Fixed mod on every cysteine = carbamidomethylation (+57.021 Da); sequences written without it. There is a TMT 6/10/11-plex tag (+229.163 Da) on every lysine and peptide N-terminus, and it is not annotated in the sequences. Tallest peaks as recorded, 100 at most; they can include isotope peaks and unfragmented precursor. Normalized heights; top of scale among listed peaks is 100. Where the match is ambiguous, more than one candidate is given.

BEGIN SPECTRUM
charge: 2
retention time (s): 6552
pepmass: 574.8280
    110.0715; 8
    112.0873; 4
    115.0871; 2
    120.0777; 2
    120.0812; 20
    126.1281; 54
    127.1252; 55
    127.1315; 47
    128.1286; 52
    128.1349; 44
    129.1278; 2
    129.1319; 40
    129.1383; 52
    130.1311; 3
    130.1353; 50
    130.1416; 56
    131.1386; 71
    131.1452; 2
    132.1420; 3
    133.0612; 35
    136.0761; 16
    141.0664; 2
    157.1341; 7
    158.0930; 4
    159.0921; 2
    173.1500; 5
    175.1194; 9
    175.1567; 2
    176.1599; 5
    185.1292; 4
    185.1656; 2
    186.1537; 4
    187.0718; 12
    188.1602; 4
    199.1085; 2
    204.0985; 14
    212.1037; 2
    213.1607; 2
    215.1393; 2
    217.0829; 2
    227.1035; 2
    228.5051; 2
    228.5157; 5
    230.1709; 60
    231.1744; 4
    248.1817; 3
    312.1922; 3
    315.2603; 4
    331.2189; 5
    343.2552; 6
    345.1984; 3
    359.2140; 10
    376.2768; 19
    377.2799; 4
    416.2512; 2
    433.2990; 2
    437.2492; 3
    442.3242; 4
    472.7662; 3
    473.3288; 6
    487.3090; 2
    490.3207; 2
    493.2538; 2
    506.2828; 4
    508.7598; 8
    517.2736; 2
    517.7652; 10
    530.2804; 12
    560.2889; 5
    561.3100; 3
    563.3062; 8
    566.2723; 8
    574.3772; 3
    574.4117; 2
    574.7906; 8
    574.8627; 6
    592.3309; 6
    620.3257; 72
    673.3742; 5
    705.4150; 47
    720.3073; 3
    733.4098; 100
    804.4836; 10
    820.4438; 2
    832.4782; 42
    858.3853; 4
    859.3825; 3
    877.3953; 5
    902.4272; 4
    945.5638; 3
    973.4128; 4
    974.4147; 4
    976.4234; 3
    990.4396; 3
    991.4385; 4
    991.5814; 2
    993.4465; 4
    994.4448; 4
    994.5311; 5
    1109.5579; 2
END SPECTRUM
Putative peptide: EFGGIVLAN
Probability correct: 99%
Alternatives: n/a
Formula: C50[13C]4H86N11[15N]O15
Theoretical neutral mass: 1147.6440 Da
Cleavages seen: 8 of 8
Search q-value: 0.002
Source protein: Aconitate hydratase, mitochondrial (ACO1, P19414)
Position in protein: 435-443
Species: Saccharomyces cerevisiae
Measured neutral mass: 1147.641 Da
Peptide ends: one end was not made by the enzyme
Identified fragments:
| m/z | ion |
|---|---|
| 120.08 | immonium F |
| 126.13 | reporter |
| 127.13 | reporter |
| 127.13 | reporter |
| 128.13 | reporter |
| 128.13 | reporter |
| 129.13 | reporter |
| 129.13 | reporter |
| 129.14 | reporter |
| 130.13 | reporter |
| 130.14 | reporter |
| 130.14 | reporter |
| 131.14 | reporter |
| 131.15 | reporter |
| 132.14 | reporter isotope |
| 133.06 | y1 |
| 157.13 | internal LA-CO |
| 185.13 | internal LA |
| 185.17 | internal IV-CO |
| 187.07 | y2-NH3 |
| 204.10 | y2 |
| 213.16 | internal IV |
| 230.17 | tag ion |
| 231.17 | tag ion isotope |
| 331.22 | a1 |
| 359.21 | b1 |
| 416.25 | y4 |
| 506.28 | b2 |
| 563.31 | b3 |
| 592.33 | a4 |
| 620.33 | b4 |
| 705.42 | a5 |
| 733.41 | b5 |
| 804.48 | a6 |
| 832.48 | b6 |
| 945.56 | b7 |

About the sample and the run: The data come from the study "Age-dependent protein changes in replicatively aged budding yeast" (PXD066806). Sample source (organism): Saccharomyces cerevisiae. Sample details: strain: BY4743 (diploid); material: isolated nuclei. The proteins underwent trypsin digestion. For these measurements the instrument was Q Exactive.